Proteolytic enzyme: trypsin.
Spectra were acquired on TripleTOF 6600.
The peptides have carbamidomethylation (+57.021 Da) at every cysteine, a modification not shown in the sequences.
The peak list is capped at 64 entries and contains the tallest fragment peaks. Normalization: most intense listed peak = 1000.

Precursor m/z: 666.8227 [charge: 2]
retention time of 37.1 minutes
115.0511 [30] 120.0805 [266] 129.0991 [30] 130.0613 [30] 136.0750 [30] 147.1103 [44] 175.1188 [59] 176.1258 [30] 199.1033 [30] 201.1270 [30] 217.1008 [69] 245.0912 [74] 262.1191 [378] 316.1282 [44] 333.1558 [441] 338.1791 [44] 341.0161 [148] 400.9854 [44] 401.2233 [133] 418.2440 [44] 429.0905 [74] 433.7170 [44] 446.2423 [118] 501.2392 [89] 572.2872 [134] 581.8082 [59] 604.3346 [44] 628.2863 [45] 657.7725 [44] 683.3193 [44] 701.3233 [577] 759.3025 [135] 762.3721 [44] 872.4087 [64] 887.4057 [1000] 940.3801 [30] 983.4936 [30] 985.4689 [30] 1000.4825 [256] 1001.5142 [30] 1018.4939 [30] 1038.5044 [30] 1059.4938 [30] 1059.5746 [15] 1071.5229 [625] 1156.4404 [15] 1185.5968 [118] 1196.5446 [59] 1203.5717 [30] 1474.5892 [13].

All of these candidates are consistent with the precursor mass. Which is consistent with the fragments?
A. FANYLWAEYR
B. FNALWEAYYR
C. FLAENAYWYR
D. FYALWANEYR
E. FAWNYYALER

FNALWEAYYR, choice B.

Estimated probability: 0.99
Fragment ions: 175.12 y1 | 338.18 y2 | 501.24 y3 | 572.29 y4 | 701.32 y5 | 887.41 y6 | 1000.48 y7 | 1071.52 y8 | 262.12 b2 | 333.16 b3 | 446.24 b4 | 683.32 y5-H2O | 245.09 b2-NH3 | 316.13 b3-NH3 | 418.24 a4 | 120.08 imm F | 136.08 imm Y